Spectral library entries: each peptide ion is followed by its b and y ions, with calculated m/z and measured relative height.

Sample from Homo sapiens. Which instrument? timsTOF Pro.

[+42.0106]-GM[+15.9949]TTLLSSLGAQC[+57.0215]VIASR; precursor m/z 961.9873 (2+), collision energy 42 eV
333.188 793 y3
446.272 633 y4
833.430 999 y7
904.467 640 y8
961.488 511 y9
962.486 831 b9
1074.572 946 y10
1248.636 496 y12
1361.721 427 y13

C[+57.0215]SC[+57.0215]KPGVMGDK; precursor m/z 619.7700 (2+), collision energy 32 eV
319.161 333 y3
408.101 380 b3
450.202 268 y4
703.344 350 y7
789.338 471 b7
831.439 554 y8
920.379 281 b8
991.470 999 y9

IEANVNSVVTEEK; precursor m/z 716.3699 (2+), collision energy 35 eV
276.155 684 y2
428.214 425 b4
527.282 551 b5
905.457 999 y8
1004.526 551 y9

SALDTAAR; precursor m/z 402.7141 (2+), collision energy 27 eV
418.241 390 y4
533.268 733 y5
559.272 182 b6
630.309 160 b7
646.352 999 y6
717.389 324 y7

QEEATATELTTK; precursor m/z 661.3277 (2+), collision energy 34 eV
258.108 999 b2
349.208 811 y3
462.292 802 y4
591.335 692 y5
692.383 401 y6
763.420 563 y7
864.467 529 y8
935.504 692 y9
1064.547 401 y10

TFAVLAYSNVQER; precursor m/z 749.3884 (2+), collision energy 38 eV
249.123 772 b2
320.160 918 b3
419.229 658 b4
432.220 569 y3
532.313 845 b5
645.331 422 y5
732.363 398 y6
895.427 999 y7
966.464 901 y8
967.488 609 b9
1079.548 447 y9
1178.616 260 y10

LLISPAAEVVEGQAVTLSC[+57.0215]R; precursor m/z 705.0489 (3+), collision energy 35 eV
422.182 747 y3
535.266 999 y4
636.313 843 y5
735.382 984 y6
795.461 496 b8
806.419 703 y7
894.529 274 b9
991.499 67 y9
1120.542 474 y10
1219.610 518 y11
1318.678 725 y12

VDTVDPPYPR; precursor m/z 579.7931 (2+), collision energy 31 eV
530.246 936 b5
532.288 999 y4
629.341 894 y5
744.367 631 y6
843.436 862 y7
944.484 599 y8

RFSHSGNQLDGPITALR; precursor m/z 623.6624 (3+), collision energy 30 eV
308.154 527 b5++
335.716 999 y6++
359.240 428 y3
364.227 790 y7++
391.209 104 b3
393.686 917 b7++
457.715 675 b8++
460.288 307 y4
514.257 494 b9++
528.268 423 b4
571.771 593 b10++
573.372 467 y5
600.281 856 b11++
615.300 642 b5
648.808 543 b12++
670.425 324 y6
672.321 500 b6
727.446 577 y7
739.889 577 y14++
786.364 357 b7
791.392 445 b15++
842.473 834 y8
847.934 406 b16++
914.423 461 b8
955.557 533 y9
1027.507 170 b9
1142.534 252 b10
1254.680 291 y12

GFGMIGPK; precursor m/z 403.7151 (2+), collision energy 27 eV
301.187 447 y3
393.159 616 b4
414.271 419 y4
545.312 387 y5
602.333 999 y6

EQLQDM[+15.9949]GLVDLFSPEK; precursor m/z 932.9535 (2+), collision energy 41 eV
258.108 864 b2
373.208 508 y3
460.240 999 y4
499.251 616 b4
607.309 513 y5
614.278 394 b5
720.393 745 y6
761.313 221 b6
818.335 410 b7
835.420 654 y7
931.419 519 b8
934.488 248 y8
1030.487 367 b9
1047.572 297 y9
1104.594 508 y10
1145.514 373 b10
1251.629 324 y11
1258.598 248 b11
1366.656 286 y12
1494.714 281 y13

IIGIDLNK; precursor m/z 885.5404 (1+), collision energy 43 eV
261.156 670 y2
374.240 482 y3
489.267 647 y4
512.308 676 b5
625.392 397 b6
659.372 999 y6
739.435 176 b7